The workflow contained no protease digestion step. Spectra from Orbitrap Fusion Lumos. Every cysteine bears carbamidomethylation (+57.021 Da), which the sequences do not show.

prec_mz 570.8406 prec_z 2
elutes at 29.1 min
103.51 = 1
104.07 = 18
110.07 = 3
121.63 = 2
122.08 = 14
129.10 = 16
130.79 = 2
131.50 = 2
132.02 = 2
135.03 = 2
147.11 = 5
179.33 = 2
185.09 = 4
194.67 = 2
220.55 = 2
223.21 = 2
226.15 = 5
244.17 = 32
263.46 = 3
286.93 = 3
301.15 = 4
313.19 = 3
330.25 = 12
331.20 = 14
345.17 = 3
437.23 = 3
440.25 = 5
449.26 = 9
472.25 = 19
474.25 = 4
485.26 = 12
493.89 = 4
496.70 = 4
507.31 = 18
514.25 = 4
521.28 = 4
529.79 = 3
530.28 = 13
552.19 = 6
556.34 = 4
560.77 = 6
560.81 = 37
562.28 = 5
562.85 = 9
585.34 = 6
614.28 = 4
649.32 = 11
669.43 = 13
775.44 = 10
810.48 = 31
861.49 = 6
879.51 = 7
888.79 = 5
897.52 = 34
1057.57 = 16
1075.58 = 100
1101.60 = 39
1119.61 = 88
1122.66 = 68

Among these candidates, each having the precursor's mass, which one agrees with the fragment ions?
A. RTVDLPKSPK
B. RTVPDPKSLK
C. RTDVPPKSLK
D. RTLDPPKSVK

A, peptide RTVDLPKSPK. b and y ions matched in the spectrum: 10 for A, 1 for B, 3 for C and 1 for D.

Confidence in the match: 0.99
Fragment annotation:
y1-H2O	129.10
y1	147.11
y2-H2O	226.15
y2	244.17
y3-H2O	313.19
y3	331.20
b8-H2O^2	440.25
b8^2	449.26
b4	472.25
y5	556.34
b5	585.34
y6	669.43
b7	810.48
b8-H2O	879.51
b8	897.52